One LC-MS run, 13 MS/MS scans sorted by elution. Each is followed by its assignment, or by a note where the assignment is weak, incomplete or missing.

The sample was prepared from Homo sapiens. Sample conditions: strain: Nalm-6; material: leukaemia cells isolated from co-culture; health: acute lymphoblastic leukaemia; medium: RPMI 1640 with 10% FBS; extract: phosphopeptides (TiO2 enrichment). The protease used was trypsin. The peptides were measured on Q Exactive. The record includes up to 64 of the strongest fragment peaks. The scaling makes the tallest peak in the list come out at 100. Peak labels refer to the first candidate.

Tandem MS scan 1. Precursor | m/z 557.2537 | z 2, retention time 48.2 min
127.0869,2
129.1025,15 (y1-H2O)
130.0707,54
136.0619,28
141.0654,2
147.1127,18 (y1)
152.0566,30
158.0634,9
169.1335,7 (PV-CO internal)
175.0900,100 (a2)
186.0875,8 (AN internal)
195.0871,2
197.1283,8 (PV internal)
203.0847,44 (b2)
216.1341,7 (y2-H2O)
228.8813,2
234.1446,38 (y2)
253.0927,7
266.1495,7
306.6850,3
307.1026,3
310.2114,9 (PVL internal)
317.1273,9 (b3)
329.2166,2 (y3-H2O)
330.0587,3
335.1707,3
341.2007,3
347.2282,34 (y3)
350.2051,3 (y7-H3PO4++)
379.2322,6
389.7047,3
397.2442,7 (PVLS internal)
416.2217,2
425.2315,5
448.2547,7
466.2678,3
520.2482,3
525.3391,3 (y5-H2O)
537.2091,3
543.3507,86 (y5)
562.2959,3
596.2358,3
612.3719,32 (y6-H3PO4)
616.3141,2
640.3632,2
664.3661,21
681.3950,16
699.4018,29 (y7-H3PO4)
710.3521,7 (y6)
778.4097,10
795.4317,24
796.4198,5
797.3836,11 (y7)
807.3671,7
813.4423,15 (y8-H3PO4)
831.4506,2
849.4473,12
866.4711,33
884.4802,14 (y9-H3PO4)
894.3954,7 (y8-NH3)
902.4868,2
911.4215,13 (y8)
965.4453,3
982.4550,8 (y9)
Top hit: MANSS[Phospho]PVLSK (confidence 99%)
Modified residues: phosphorylation on S5
Elemental formula: C43H77N12O18PS

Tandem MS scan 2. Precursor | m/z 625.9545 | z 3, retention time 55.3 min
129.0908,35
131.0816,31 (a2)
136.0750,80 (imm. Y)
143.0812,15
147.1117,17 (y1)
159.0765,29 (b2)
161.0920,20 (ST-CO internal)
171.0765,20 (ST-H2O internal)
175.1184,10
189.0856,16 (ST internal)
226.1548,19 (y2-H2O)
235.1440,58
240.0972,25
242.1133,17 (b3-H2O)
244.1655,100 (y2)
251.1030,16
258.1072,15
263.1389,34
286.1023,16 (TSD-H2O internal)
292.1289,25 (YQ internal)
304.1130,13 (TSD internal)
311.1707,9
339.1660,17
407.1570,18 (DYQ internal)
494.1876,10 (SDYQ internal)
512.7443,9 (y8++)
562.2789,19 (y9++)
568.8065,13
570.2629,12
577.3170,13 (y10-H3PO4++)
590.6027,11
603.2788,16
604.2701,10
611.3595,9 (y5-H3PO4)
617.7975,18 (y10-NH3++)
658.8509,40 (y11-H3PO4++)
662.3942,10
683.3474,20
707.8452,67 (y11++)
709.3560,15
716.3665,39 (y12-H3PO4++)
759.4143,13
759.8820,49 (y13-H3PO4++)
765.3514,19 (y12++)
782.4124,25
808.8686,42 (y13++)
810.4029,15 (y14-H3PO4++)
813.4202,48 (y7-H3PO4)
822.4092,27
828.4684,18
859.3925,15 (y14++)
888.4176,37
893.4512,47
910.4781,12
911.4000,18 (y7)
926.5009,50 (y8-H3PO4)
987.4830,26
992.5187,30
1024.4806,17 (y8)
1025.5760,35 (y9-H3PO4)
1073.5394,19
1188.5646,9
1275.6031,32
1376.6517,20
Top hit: ASTSDYQVISDRQT[Phospho]PK (confidence 98%)
Modified residues: phosphorylation on T14
Elemental formula: C75H123N22O32P

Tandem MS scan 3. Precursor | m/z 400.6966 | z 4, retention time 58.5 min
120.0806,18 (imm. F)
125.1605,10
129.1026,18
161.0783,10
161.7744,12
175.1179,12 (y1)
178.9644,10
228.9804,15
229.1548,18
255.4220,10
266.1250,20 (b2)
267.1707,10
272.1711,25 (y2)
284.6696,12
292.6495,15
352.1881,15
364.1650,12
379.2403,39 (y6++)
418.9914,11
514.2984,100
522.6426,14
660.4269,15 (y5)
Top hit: HQPST[Phospho]PDPFLKPR (confidence 60%); HQPS[Phospho]TPDPFLKPR (confidence 25%)
Too few site-determining ions to place the modification firmly.

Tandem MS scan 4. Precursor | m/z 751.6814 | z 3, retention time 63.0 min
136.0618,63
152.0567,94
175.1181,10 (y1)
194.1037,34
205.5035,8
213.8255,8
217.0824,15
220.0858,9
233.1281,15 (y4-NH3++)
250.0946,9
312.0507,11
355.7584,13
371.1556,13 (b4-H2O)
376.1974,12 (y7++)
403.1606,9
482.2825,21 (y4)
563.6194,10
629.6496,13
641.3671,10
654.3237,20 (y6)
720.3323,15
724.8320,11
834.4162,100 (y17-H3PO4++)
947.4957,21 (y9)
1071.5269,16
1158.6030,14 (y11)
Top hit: ATSEVPGSQAS[Phospho]PNPVPGDGLHR (confidence 75%); ATSEVPGS[Phospho]QASPNPVPGDGLHR (confidence 15%)
Too few site-determining ions to place the modification firmly.

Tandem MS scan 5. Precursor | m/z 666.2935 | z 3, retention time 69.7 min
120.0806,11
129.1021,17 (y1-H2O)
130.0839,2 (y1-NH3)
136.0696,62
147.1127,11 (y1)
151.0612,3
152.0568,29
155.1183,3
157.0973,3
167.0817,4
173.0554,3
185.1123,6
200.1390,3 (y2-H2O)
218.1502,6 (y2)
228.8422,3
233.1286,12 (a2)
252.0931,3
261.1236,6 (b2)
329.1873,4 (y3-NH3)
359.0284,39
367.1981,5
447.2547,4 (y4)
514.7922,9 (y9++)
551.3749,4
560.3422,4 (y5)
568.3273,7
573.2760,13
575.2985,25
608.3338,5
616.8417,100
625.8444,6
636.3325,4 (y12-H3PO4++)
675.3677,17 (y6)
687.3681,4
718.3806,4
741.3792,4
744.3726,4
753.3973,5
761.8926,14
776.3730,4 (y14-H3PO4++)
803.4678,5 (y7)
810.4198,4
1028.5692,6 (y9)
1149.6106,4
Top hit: YPSS[Phospho]ISSS[Phospho]PQKDLTQAK (confidence 50%); YPSS[Phospho]IS[Phospho]SSPQKDLTQAK (confidence 20%); YPSS[Phospho]ISS[Phospho]SPQKDLTQAK (confidence 15%); YPS[Phospho]SISSS[Phospho]PQKDLTQAK (confidence 5%)
Too few site-determining ions to place the modification firmly.

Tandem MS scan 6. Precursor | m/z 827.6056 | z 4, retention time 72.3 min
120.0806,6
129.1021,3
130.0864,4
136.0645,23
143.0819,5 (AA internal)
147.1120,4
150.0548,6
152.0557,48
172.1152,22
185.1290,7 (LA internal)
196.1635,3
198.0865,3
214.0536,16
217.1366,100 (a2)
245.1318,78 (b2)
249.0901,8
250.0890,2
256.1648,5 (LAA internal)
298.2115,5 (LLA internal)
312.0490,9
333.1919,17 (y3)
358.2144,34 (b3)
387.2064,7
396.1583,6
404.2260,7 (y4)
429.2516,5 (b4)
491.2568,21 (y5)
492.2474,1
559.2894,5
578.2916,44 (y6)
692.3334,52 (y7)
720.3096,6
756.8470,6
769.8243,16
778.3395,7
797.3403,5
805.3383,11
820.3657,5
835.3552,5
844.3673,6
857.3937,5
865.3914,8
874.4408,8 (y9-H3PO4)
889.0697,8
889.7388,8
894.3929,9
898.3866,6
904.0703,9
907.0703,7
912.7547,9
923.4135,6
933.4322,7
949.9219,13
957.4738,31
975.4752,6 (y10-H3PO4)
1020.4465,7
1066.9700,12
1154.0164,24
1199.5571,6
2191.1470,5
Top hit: MLLAAGSAASGNNHRDDDTAS[Phospho]VTS[Phospho]LNSSATGR (confidence 30%); MLLAAGS[Phospho]AASGNNHRDDDTASVTS[Phospho]LNSSATGR (confidence 15%); MLLAAGSAAS[Phospho]GNNHRDDDTASVTS[Phospho]LNSSATGR (confidence 10%); MLLAAGSAASGNNHRDDDT[Phospho]ASVTS[Phospho]LNSSATGR (confidence 10%); none of these (confidence 35%)
Too few site-determining ions to place the modification firmly.

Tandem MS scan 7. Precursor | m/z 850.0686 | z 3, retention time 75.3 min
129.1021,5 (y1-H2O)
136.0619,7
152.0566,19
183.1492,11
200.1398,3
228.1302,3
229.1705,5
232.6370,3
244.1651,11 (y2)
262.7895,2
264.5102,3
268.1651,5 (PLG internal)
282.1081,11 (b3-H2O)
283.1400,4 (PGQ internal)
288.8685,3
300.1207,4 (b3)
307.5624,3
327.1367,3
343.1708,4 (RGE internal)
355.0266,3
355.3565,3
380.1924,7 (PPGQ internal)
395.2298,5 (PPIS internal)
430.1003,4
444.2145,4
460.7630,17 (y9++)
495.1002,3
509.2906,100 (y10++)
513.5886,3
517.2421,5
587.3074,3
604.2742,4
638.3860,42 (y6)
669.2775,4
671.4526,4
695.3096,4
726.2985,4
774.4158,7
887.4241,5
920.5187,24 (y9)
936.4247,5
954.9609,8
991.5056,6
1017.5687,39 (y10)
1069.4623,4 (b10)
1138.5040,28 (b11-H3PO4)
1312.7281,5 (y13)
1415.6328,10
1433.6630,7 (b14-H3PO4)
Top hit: DSPLGPC[Carbamidomethyl]RGES[Phospho]PPTPPGQPPISPK (confidence 90%)
Modified residues: carbamidomethylation on C7 and phosphorylation on S11
Elemental formula: C107H171N30O38PS

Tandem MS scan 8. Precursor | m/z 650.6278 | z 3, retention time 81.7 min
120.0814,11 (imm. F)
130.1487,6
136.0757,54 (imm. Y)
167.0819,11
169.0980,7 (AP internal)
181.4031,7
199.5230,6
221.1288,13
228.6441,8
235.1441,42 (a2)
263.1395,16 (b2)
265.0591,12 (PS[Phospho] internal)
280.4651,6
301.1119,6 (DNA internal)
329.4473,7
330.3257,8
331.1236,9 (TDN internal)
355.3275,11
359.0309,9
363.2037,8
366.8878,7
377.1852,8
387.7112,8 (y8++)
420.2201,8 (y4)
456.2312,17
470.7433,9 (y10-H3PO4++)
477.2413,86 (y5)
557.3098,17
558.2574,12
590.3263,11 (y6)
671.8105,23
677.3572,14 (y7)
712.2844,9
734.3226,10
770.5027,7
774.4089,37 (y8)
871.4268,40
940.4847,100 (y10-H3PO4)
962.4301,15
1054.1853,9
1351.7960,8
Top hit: VYTFTDNAPS[Phospho]PSIGSASR (confidence 90%)
Modified residues: phosphorylation on S10
Elemental formula: C81H125N22O32P

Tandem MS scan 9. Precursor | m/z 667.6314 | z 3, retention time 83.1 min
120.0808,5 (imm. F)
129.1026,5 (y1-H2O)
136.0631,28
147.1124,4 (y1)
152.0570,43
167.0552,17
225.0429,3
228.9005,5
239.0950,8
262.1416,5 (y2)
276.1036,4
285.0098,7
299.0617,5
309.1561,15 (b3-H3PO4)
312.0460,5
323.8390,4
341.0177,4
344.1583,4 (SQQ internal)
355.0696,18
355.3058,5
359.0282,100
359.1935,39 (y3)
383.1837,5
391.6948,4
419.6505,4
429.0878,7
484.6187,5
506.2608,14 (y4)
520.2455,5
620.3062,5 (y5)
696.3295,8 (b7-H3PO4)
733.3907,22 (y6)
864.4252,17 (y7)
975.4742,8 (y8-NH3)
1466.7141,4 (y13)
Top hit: T[Phospho]PQQTSASQQMLNFPDK (confidence 90%); TPQQTS[Phospho]ASQQMLNFPDK (confidence 5%)
Too few site-determining ions to place the modification firmly.
Modified residues: phosphorylation on T1
Elemental formula: C81H130N23O32PS

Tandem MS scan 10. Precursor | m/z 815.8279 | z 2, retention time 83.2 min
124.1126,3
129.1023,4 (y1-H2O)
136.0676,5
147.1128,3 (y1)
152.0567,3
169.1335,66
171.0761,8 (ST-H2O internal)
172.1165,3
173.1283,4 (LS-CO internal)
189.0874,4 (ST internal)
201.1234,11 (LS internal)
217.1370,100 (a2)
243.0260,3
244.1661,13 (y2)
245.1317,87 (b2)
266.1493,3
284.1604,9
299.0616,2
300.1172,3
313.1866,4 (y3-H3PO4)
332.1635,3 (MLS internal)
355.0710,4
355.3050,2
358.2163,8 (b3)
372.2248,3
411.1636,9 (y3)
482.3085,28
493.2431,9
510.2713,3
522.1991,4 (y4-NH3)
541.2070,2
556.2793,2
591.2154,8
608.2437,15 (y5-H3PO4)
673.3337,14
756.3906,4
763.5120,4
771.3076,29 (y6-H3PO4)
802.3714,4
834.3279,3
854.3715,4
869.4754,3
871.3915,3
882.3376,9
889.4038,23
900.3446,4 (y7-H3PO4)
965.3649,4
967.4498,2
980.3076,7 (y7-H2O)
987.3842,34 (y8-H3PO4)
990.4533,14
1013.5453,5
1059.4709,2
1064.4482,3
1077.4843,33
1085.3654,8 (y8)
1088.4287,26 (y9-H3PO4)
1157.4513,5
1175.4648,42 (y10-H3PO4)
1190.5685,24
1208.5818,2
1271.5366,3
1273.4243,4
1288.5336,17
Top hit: LMLSTSEYS[Phospho]QS[Phospho]PK (confidence 95%)
Modified residues: phosphorylation on S9 and phosphorylation on S11
Elemental formula: C63H105N15O29P2S

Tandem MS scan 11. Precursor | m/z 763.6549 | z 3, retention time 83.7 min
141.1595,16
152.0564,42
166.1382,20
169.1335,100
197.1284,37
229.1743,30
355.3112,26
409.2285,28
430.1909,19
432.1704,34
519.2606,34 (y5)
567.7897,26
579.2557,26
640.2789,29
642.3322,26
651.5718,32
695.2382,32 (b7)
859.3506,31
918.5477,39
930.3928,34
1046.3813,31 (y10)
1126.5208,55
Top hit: AASS[Phospho]PSNPAALPVASDSS[Phospho]PMGSK (confidence 25%); AASS[Phospho]PSNPAALPVASDS[Phospho]SPMGSK (confidence 10%); AASS[Phospho]PSNPAALPVAS[Phospho]DSSPMGSK (confidence 5%); none of these (confidence 60%)
Too few site-determining ions to place the modification firmly.

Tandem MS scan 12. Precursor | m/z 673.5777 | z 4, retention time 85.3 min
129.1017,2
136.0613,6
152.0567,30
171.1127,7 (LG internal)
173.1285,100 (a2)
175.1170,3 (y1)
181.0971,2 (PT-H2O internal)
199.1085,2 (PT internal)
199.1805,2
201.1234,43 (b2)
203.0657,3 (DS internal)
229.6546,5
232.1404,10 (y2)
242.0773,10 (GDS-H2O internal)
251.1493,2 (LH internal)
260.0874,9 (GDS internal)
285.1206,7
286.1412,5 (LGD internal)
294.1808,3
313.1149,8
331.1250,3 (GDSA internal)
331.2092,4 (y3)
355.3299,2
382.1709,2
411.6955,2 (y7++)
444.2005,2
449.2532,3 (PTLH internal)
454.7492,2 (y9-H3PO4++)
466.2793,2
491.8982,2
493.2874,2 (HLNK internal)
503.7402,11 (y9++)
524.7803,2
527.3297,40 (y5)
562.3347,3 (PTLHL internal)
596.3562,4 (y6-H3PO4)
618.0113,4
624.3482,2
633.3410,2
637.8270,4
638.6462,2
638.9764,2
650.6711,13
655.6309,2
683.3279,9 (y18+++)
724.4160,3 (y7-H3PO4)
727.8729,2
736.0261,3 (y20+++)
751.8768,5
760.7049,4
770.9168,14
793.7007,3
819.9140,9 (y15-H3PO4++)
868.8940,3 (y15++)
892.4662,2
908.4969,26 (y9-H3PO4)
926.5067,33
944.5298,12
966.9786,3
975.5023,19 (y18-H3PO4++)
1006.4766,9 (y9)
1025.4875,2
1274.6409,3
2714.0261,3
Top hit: SLLGDSAPTLHLNKGT[Phospho]PSQS[Phospho]PVVGR (confidence 95%)
Modified residues: phosphorylation on T16 and phosphorylation on S20
Elemental formula: C109H185N33O42P2

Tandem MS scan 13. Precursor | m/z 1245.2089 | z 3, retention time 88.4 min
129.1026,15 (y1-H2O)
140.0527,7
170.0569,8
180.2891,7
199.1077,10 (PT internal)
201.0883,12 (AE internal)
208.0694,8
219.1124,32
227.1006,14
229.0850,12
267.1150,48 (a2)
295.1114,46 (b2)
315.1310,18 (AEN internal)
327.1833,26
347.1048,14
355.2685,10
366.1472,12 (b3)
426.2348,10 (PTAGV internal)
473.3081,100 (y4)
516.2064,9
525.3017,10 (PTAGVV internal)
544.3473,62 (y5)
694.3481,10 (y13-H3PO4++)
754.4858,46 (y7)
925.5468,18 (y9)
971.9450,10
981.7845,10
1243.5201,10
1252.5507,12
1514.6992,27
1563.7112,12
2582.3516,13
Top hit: YMAENPTAGVVQEEEEDNLEYDS[Phospho]DGNPIAPTKK (confidence 80%); YMAENPT[Phospho]AGVVQEEEEDNLEYDSDGNPIAPTKK (confidence 5%); none of these (confidence 15%)
Too few site-determining ions to place the modification firmly.